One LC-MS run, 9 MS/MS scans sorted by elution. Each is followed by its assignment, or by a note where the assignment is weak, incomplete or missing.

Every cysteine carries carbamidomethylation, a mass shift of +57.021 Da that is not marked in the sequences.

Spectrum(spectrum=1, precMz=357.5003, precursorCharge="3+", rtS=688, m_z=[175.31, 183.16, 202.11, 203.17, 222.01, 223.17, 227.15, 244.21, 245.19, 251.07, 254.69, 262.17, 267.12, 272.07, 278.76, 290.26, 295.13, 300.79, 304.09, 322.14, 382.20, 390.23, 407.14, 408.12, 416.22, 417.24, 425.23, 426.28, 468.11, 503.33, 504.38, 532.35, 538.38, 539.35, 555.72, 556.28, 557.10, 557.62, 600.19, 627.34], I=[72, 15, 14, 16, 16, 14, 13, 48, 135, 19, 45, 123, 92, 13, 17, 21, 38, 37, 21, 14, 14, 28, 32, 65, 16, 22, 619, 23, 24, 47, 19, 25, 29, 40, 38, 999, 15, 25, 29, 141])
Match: HDSGAADLER, probability 90%
Mods: none
Matched intensity: 10%
Assignments: 175.31 -> y1, 304.09 -> y2, 417.24 -> y3, 532.35 -> y4, 267.12 -> y4 2+, 468.11 -> b5, 539.35 -> b6

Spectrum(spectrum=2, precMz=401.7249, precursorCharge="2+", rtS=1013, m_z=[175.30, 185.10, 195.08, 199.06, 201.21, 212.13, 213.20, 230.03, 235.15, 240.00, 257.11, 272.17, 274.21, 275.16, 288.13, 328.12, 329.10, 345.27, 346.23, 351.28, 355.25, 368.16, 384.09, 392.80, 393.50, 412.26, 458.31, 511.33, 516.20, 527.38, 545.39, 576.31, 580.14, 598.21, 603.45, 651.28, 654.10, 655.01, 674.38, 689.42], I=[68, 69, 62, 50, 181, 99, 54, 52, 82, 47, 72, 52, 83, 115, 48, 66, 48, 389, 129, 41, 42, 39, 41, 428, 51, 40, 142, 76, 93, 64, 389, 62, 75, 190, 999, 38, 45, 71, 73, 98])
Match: QESIAVR, probability 99%
Mods: none
Matched intensity: 38%
Assignments: 175.30 -> y1, 274.21 -> y2, 345.27 -> y3, 545.39 -> y5, 674.38 -> y6, 257.11 -> y2-NH3, 527.38 -> y5-H2O, 328.12 -> b3-NH3, 511.33 -> b5-H2O, 458.31 -> y4 or b4, 392.80 -> prec-H2O 2+

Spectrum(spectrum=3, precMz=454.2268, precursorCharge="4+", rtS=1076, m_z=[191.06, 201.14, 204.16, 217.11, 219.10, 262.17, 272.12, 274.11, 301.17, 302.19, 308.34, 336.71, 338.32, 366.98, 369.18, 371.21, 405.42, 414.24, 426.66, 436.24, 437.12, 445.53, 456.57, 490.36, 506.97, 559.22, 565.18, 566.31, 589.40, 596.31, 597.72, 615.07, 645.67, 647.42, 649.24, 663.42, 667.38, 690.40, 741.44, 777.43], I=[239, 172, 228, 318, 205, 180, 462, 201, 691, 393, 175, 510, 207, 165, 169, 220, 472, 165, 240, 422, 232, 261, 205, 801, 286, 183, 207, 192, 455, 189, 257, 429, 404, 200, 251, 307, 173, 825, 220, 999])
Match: RDPPRETCTDTALPGK, probability 99%
Mods: only the fixed ones
Matched intensity: 22%
Assignments: 204.16 -> y2, 301.17 -> y3, 414.24 -> y4, 272.12 -> b2, 369.18 -> b3, 426.66 -> b7 2+, 506.97 -> b8 2+, 338.32 -> b8 3+, 615.07 -> b10 2+

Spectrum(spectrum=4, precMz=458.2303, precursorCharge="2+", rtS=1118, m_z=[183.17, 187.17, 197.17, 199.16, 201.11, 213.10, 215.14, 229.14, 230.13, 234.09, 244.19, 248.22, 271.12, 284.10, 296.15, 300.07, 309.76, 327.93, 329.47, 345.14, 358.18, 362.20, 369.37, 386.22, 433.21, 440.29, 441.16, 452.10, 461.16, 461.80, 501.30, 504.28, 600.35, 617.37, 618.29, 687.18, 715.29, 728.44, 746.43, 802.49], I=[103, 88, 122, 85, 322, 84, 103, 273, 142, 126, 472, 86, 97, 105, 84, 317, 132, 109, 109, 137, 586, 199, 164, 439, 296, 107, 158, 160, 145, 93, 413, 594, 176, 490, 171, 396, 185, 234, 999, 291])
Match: LDSVDGPGR, probability 99%
Mods: none
Matched intensity: 26%
Assignments: 386.22 -> y4, 501.30 -> y5, 600.35 -> y6, 687.18 -> y7, 802.49 -> y8, 229.14 -> b2, 215.14 -> y2-NH3, 201.11 -> a2

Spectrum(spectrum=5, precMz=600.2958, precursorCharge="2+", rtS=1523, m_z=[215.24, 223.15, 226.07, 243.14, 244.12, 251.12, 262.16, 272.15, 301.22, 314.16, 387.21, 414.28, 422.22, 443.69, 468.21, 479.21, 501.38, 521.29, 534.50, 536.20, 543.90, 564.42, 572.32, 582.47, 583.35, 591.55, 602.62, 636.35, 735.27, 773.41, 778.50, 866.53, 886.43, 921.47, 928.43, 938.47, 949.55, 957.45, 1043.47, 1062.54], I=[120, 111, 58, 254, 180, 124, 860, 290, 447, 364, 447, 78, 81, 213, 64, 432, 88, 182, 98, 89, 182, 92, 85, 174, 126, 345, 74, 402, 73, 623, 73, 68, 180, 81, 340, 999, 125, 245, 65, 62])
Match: LEALHDVCSR, probability 99%
Mods: only the fixed ones
Matched intensity: 68%
Assignments: 262.16 -> y2, 422.22 -> y3, 521.29 -> y4, 636.35 -> y5, 773.41 -> y6, 387.21 -> y6 2+, 886.43 -> y7, 443.69 -> y7 2+, 957.45 -> y8, 479.21 -> y8 2+, 543.90 -> y9 2+, 243.14 -> b2, 314.16 -> b3, 564.42 -> b5, 778.50 -> b7, 938.47 -> b8, 226.07 -> b2-NH3, 215.24 -> a2, 591.55 -> prec-H2O 2+

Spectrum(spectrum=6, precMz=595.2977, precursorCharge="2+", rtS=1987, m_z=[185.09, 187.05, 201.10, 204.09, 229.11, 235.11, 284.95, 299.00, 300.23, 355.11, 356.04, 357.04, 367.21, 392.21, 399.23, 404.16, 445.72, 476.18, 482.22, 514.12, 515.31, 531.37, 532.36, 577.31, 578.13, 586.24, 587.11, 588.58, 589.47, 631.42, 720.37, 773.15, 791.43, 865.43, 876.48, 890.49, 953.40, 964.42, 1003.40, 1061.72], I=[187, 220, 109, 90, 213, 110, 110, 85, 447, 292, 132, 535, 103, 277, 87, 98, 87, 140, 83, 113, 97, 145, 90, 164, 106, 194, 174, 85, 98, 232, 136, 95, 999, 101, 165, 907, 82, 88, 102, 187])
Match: DAIVCVQQEK, probability 99%
Mods: only the fixed ones
Matched intensity: 43%
Assignments: 404.16 -> y3, 532.36 -> y4, 631.42 -> y5, 791.43 -> y6, 890.49 -> y7, 445.72 -> y7 2+, 187.05 -> b2, 300.23 -> b3, 399.23 -> b4, 586.24 -> prec-H2O 2+

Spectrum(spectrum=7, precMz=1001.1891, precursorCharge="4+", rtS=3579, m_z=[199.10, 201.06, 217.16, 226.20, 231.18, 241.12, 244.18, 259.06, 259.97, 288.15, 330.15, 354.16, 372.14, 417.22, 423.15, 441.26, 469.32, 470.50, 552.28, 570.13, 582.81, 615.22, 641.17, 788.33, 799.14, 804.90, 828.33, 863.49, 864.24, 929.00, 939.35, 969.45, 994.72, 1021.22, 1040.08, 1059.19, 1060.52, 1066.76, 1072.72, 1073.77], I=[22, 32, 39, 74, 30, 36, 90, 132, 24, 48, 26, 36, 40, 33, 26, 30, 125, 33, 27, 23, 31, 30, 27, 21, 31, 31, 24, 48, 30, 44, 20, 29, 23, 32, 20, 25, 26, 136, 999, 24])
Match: EEISEAEPGGGSSGDGRPPEESTQEMMEEEEEIPKPK, probability 90%
Mods: none
Matched intensity: 21%
Assignments: 244.18 -> y2, 469.32 -> y4, 969.45 -> y8, 259.06 -> b2, 788.33 -> b7, 241.12 -> b2-H2O, 441.26 -> b4-H2O, 570.13 -> b5-H2O, 641.17 -> b6-H2O, 470.50 -> y4 isotope

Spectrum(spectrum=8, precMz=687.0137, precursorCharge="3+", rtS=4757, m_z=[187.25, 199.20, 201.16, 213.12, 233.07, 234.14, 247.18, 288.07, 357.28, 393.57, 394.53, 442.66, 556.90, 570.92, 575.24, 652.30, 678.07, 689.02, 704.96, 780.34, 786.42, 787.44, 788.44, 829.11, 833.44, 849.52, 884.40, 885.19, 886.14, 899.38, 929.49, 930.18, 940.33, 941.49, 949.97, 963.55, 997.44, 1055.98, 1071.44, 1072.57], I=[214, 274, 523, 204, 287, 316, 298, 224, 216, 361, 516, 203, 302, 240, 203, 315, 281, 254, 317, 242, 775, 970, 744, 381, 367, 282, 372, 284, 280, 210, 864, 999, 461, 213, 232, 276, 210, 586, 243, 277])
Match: GHTECVEALVNQGASIFVK, probability 90%
Mods: only the fixed ones
Matched intensity: 14%
Assignments: 393.57 -> y3, 849.52 -> y8, 963.55 -> y9, 213.12 -> b4 2+, 884.40 -> b8, 442.66 -> b8 2+, 997.44 -> b9, 575.24 -> y5-H2O

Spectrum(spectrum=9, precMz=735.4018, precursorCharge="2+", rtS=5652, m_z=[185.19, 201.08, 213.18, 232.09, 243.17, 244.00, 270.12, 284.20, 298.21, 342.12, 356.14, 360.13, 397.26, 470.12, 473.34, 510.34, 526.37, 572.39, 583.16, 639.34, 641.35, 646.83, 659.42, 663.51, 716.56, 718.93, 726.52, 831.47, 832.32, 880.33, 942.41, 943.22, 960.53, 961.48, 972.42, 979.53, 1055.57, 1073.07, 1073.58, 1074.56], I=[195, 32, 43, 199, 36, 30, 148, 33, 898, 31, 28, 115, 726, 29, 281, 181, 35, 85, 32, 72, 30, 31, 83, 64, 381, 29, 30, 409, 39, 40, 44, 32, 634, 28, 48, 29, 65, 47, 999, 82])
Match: TVVPTLAEAIQDGR, probability 60%; or TVVPLTAEAIQDGR, probability 15%; or TVPVTLAEAIQDGR, probability 15%
Assignments (top candidate): 232.09 -> y2, 659.42 -> y6, 972.42 -> y9, 1073.58 -> y10, 201.08 -> b2, 397.26 -> b4, 641.35 -> y6-H2O, 1055.57 -> y10-H2O, 726.52 -> prec-H2O 2+, 1074.56 -> y10 isotope

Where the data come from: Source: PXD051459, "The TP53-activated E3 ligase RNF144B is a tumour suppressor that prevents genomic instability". Sample organism: Mus musculus. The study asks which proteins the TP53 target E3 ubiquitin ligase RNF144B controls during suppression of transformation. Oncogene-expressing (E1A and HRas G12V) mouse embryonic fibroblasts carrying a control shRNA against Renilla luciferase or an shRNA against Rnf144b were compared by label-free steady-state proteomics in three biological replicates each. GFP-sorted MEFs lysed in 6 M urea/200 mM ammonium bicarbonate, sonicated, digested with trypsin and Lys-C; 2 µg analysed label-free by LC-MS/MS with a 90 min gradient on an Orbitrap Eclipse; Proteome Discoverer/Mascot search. The sample: material: oncogene-expressing (E1A, HRas G12V) mouse embryonic fibroblasts; genotype: Rnf144b knockdown (shRNA); medium: DMEM with 10% FBS. Proteolysis: trypsin. The instrument in this experiment was Orbitrap Eclipse; ions were fragmented by HCD. Fragment tolerance: 0.5 m/z.